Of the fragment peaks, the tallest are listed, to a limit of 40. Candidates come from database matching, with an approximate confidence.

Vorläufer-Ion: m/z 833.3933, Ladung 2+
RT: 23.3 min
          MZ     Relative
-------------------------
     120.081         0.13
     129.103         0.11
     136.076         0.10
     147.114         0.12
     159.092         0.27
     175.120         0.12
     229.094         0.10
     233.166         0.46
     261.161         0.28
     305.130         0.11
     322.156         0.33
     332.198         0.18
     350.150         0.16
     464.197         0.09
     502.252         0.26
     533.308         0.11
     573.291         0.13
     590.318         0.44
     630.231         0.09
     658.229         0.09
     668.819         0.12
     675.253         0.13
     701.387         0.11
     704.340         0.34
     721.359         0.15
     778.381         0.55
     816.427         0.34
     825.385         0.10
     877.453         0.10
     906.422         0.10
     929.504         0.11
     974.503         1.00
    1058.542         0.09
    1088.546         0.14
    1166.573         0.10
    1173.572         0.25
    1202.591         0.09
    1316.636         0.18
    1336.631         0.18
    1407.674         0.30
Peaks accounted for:
- y_10, 974.503
- y_8, 778.381
- y_6, 590.318
- y_7-NH3, 704.340
- a_2, 322.156
- immonium W, 159.092
- y_13, 1316.636
- b_2, 350.150
- y_7, 721.359
- y_11, 1088.546
- y_6-NH3, 573.291
- b_5-NH3, 675.253
- y_1, 147.114
- y_1-H2O, 129.103
- y_9, 877.453
- NN internal, 229.094
- immonium Y, 136.076
- y_12, 1202.591
- b_3, 464.197
Call: WYNNNPVGMGPTSTK, 99%
Modifications: none | Monoisotopic mass: 1664.7617 Da | Error: +6.2 ppm | Matched intensity: 55% | Cleavages seen: 9 of 14 | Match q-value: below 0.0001 | Measured neutral mass: 1664.772 Da | Order not fixed by the main ion series: W1-Y2, G10-T14

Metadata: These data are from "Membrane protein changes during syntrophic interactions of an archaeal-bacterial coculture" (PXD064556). Species in the dataset: Nitratidesulfovibrio vulgaris str. Hildenborough and Methanococcus maripaludis S2. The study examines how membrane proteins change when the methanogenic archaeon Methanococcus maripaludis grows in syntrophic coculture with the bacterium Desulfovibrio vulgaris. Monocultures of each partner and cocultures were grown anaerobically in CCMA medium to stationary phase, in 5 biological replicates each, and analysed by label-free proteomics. Protease: trypsin. Fragment spectra were generated by HCD and measured on Orbitrap Exploris 480.